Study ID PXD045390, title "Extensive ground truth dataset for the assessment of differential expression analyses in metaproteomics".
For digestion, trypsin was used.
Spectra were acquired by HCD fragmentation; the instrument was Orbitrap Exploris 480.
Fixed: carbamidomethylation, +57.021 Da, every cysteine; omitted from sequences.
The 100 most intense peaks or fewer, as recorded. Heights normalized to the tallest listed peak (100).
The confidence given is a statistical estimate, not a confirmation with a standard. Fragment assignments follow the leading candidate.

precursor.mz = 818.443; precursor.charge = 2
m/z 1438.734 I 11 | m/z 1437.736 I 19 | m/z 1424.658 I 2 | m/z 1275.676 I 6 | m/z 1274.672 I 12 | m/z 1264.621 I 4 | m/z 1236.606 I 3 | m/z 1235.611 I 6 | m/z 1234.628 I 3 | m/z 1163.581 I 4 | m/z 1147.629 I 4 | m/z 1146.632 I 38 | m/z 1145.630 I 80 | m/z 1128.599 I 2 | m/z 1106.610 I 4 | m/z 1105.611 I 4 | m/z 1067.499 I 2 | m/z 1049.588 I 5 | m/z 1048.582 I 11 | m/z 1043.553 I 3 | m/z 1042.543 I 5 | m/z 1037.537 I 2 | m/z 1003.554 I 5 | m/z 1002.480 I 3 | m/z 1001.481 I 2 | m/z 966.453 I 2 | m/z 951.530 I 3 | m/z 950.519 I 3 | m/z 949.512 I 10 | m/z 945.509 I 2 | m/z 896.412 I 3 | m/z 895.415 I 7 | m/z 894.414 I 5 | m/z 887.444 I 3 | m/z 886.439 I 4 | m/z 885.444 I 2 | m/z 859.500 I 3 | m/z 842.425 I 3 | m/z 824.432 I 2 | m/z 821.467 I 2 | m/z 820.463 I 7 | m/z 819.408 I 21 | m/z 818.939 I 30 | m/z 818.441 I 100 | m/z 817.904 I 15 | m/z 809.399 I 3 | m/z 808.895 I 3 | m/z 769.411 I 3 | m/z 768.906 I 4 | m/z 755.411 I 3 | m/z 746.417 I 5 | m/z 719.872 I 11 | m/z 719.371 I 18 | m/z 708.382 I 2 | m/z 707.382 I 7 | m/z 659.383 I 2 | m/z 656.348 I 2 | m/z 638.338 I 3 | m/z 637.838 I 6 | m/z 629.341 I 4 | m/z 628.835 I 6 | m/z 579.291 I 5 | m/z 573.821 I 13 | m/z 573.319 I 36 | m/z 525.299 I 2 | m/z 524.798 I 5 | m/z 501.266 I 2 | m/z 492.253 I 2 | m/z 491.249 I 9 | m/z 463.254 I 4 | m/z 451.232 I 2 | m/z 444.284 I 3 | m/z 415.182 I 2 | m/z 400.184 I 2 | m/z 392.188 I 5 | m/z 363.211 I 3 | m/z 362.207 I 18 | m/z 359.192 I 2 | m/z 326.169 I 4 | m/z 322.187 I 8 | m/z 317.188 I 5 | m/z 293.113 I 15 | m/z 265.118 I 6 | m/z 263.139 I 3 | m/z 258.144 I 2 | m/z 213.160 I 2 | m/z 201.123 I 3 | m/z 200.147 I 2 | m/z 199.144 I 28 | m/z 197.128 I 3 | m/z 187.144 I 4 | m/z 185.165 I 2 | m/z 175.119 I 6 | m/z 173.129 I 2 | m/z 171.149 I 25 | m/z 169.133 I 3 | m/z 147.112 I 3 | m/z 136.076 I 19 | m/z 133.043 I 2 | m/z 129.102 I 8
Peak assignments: 175.119 y1, 322.187 y2, 451.232 y3, 579.291 y4, 707.382 y5, 820.463 y6, 949.512 y7, 1048.582 y8, 1145.630 y9, 573.319 y9++, 1274.672 y10, 637.838 y10++, 1437.736 y11, 719.371 y11++, 768.906 y12++, 199.144 b2, 362.207 b3, 491.249 b4, 1128.599 y9-NH3, 628.835 y10-H2O++, 171.149 a2, 463.254 a4, 818.441 precursor++, 169.133 internal PV-CO, 197.128 internal PV, 263.139 internal VY, 265.118 internal YE-CO, 293.113 internal YE, 326.169 internal EPV, 136.076 immonium Y, 200.147 b2 iso1, 363.211 b3 iso1, 492.253 b4 iso1, 573.821 y9++ iso1, 629.341 y10-H2O++ iso1, 638.338 y10++ iso1, 708.382 y5 iso1, 719.872 y11++ iso1, 769.411 y12++ iso1, 818.939 precursor++ iso1, 821.467 y6 iso1, 950.519 y7 iso1, 1049.588 y8 iso1, 1146.632 y9 iso1, 1147.629 y9 iso2, 1275.676 y10 iso1, 1438.734 y11 iso1
Sequences that fit:
* VVYEPVELKQEFR (0.99)
Mods: none
Chemical formula: C76H118N18O22
Intensity explained: 75%
Bond coverage: 12 of 12
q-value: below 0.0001
Precursor neutral mass: 1634.871 Da
Probable co-eluting peptide: TLGEEGPPVVNVNGPR, charge 2, m/z 817.93; its peaks: 656.348 y6, 755.411 y7, 951.530 y9, 1105.611 y11